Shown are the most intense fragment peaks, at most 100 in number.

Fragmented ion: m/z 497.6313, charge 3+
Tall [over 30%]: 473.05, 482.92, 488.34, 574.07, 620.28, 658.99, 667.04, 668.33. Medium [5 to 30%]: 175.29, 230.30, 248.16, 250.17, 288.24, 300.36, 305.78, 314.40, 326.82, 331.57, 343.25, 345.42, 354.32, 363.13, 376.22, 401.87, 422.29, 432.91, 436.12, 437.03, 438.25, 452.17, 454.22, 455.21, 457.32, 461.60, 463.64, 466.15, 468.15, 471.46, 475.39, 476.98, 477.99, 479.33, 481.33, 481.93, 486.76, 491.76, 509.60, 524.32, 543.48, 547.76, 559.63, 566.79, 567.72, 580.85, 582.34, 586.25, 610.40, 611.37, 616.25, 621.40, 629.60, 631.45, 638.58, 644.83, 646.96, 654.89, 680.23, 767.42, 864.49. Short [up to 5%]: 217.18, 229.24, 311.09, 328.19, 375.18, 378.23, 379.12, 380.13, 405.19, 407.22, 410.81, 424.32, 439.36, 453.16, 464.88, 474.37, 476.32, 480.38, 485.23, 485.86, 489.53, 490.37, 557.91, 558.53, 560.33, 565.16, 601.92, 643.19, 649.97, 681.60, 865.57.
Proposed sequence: (tmt)-LRQPFFQK(ac)R
Confidence: 0.99
Mods: a TMT 6/10/11-plex tag on the N-terminus and acetylation on K8
Calculated monoisotopic mass: 1489.8721 Da
Share of listed intensity explained: 28%
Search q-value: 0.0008
Neutral mass: 1489.872 Da
Order taken from the database: none
Labelled peaks: 250.17 b2^2+, 314.40 b3^2+, 343.25 b1, 432.91 y6^2+, 436.12 b5^2+, 473.05 y3, 481.33 b2-18, 491.76 precursor-18^3+, 574.07 b7^2+, 610.40 b3-17, 611.37 b3-17 iso1, 620.28 y4, 621.40 y4 iso1, 658.99 b8^2+, 767.42 y5, 864.49 y6, 865.57 y6 iso1

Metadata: The sample comes from Homo sapiens. The sample: material: cells; health: high grade serous ovarian cancer; extract: acetyl-lysine peptide enrichment (acetylome); multiplexed conditions: cell line pairs (platinum-sensitive and resistant), carboplatin 8 h, 24 h or vehicle, plus bridge channel. Protease: trypsin. The measurements used Orbitrap Fusion as the mass spectrometer and CID for fragmentation. Fragment m/z values are accurate only to about 0.5.